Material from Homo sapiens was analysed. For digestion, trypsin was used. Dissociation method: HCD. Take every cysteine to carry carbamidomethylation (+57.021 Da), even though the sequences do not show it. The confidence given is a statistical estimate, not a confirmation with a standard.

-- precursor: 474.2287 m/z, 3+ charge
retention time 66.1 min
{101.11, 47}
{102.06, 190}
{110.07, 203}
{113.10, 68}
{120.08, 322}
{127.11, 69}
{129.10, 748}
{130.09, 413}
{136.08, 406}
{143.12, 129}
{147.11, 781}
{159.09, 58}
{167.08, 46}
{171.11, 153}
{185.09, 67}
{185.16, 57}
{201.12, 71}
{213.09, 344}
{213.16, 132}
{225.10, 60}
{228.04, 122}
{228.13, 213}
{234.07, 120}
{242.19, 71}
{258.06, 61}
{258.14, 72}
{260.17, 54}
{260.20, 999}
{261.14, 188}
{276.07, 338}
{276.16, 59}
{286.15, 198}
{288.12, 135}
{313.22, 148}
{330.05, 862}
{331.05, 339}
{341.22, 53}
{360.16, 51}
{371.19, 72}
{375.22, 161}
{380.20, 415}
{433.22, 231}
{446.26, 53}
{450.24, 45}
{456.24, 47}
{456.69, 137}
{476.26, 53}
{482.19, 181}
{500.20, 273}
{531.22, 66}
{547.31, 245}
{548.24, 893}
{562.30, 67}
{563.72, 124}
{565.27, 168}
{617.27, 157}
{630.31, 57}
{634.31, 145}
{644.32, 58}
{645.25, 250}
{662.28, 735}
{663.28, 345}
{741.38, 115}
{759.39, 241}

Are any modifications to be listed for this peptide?
Nope.

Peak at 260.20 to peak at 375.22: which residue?
Observed 115.02, residue mass 115.03, matched to aspartate (D).

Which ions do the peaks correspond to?
101.11 imm(K) | 102.06 imm(E) | 120.08 imm(F) | 129.10 y1-18 | 130.09 y1-17 | 147.11 y1 | 185.09 int PD-28 | 213.09 int PD | 242.19 y2-18 | 260.20 y2 | 286.15 b2 | 288.12 int DTA | 371.19 y7-18(2+) | 375.22 y3 | 380.20 y7(2+) | 433.22 b3 | 446.26 y4 | 500.20 int PDTAD | 531.22 b4-17 | 547.31 y5 | 548.24 b4 | 644.32 y6-18 | 645.25 b5-17 | 662.28 b5 | 741.38 y7-18 | 759.39 y7

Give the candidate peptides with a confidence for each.
REFDNPDTADLK
Confidence in the match: 99%